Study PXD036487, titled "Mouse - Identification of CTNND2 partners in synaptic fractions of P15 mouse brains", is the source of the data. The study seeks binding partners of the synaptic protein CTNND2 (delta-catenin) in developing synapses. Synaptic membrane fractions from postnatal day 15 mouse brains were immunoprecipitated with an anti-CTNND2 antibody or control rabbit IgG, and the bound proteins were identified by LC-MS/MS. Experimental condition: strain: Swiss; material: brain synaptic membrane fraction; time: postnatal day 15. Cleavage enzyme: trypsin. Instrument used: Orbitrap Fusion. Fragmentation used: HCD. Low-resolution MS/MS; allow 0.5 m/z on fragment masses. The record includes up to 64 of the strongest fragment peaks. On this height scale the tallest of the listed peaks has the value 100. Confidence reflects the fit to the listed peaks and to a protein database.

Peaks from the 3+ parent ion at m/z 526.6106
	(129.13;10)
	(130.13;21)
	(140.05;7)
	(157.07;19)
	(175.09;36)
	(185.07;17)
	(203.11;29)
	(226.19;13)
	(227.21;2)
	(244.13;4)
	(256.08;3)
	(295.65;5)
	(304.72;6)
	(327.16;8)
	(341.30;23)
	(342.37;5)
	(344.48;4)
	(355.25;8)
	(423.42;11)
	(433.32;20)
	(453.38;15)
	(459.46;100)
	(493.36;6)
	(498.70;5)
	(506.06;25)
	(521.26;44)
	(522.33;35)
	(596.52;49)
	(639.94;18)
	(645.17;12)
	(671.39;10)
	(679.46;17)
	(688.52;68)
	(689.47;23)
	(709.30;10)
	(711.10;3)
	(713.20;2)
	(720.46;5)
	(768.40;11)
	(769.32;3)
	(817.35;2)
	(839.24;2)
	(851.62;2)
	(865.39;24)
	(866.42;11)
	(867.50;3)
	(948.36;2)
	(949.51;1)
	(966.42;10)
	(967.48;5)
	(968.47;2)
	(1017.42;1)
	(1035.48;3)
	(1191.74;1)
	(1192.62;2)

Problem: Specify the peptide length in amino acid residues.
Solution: Residue count: 16.

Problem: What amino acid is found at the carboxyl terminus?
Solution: Lysine, i.e. K.

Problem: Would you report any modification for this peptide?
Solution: Nope.

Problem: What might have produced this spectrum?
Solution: TTPSPKTPPGSGEPPK 99%

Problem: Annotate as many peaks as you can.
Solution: [(129.13, "y1-H2O"), (130.13, "y1-NH3"), (175.09, "a2"), (185.07, "b2-H2O"), (203.11, "b2"), (226.19, "y2-H2O"), (244.13, "y2"), (341.30, "y3"), (433.32, "y9(2+)"), (453.38, "y4-NH3 or y14-H2O(3+)"), (459.46, "y14(3+)"), (596.52, "y12(2+)"), (639.94, "y13(2+)"), (671.39, "y7"), (679.46, "y14-H2O(2+)"), (688.52, "y14(2+)"), (713.20, "b7"), (768.40, "y8"), (769.32, "y8+i"), (865.39, "y9"), (866.42, "y9+i"), (966.42, "y10"), (967.48, "y10+i"), (1191.74, "y12")]

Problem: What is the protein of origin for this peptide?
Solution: Microtubule-associated protein tau (Mapt, P10637), residues 467 to 482.